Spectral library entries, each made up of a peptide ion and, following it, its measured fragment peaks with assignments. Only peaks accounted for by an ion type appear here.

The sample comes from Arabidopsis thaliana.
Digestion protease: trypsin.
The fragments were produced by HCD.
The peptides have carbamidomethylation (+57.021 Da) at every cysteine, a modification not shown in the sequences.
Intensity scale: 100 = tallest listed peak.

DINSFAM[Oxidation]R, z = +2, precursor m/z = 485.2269
120.0806 <36> <immonium F>
175.1188 <8> <y(1)>
201.1233 <100> <a(2)>
229.1181 <7> <b(2)>
322.1535 <3> <y(2)>
329.1928 <9> <y(3)-CH4SO>
349.1513 <3> <internal NSF>
393.1917 <7> <y(3)>
413.1669 <28> <b(4)-NH3>
476.2611 <10> <y(4)-CH4SO>
540.2601 <5> <y(4)>
563.2935 <23> <y(5)-CH4SO>
627.2919 <7> <y(5)>
677.3361 <57> <y(6)-CH4SO>
724.3096 <4> <y(6)-NH3>
741.3350 <10> <y(6)>
Estimated probability: 99%